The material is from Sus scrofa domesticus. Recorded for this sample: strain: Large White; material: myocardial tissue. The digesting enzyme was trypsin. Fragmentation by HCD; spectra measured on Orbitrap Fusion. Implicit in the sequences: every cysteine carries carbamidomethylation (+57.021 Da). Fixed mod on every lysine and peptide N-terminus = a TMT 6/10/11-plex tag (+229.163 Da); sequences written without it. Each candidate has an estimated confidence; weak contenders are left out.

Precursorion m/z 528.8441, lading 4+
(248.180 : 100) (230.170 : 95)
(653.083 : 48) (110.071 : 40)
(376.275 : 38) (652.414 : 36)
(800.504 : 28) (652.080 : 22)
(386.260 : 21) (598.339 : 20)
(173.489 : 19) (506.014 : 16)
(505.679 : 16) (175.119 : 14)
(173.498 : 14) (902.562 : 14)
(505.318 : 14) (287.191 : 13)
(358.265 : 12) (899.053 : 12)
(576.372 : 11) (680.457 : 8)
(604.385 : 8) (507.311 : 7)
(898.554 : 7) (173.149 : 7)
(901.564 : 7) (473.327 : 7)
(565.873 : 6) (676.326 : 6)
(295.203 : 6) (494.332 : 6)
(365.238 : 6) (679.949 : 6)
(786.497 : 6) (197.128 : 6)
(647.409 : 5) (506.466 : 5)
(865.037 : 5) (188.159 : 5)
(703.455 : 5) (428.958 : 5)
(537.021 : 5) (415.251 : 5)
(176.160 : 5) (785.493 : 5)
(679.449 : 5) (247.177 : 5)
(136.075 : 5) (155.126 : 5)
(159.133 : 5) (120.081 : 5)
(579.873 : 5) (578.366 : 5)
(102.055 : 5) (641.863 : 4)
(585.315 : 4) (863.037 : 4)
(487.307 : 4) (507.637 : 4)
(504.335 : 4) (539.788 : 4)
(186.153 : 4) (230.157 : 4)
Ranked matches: {"GVPDKKPVVEK": "99%"}
Molecular formula: C86[13C]16H174N18[15N]4O24
Calculated monoisotopic mass: 2111.3490 Da
Mass error: -0.8 ppm
Explained intensity: 37%
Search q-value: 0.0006
Observed mass: 2111.347 Da
Stretches of unproven order: P3-D4
Annotation: immonium E = 102.055 | cleaved tag = 230.170 | b1 = 287.191 | a2 = 358.265 | y1 = 376.275 | b2 = 386.260 | y2-H2O = 487.307 | y2 = 505.318 | y7 3+ = 505.679 | y7 3+ 13C = 506.014 | y9 3+ = 576.372 | b4 = 598.339 | y3 = 604.385 | y4 = 703.455 | y5 = 800.504